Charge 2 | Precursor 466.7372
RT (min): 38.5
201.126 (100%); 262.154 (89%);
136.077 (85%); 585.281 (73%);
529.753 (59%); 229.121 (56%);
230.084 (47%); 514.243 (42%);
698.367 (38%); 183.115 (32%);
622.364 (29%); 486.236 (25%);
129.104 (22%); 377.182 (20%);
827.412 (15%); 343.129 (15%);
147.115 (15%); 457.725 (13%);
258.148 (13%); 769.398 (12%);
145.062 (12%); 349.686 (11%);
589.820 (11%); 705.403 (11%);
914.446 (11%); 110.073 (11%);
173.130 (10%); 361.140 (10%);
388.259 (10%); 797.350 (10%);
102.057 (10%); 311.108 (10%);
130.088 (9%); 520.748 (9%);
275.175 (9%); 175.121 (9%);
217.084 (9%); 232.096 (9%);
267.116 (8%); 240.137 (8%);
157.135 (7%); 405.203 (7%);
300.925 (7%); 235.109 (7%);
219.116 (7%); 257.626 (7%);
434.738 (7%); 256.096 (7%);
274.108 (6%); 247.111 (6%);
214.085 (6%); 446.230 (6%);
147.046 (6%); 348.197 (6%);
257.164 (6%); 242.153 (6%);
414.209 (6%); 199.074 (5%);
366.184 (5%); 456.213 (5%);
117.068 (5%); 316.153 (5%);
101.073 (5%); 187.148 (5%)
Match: YM(+15.99)SFLQK
Confidence: 99%
Could also be: n/a
Modified residues: oxidation on M2
Elemental formula: C43H65N9O12S
Calculated mass: 931.4473 Da
Mass error: +13.4 ppm
Measured neutral mass: 931.460 Da
Order not fixed by the main ion series: S3-F4
Annotated peaks:
Imm-Y	136.077
y5	622.364
y1-H2O	129.104
y1	147.115
y2-NH3	258.148
y6	769.398
y6-CH4SO	705.403
y3	388.259
b2	311.108
y1-NH3	130.088
y2	275.175
prec-CH4SO²⁺	434.738
b2-CH4SO	247.111
y2-H2O	257.164
Imm-Q	101.073
Probable second peptide in the scan: LDISGSELAHDSR, 3+, precursor 467.24. Ions: y1 175.121, b2 229.121, y2 262.154, y3 377.182, y4 514.243, y5 585.281, y6 698.367, y7 827.412, y8 914.446

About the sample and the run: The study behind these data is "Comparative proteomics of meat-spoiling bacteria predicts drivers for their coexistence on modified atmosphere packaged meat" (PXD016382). Recorded for this sample: material: bacterial cells; medium: meat simulation medium; time: exponential growth phase. Protease used: trypsin. The mass spectrometer used was Q Exactive HF-X, with HCD as the fragmentation method.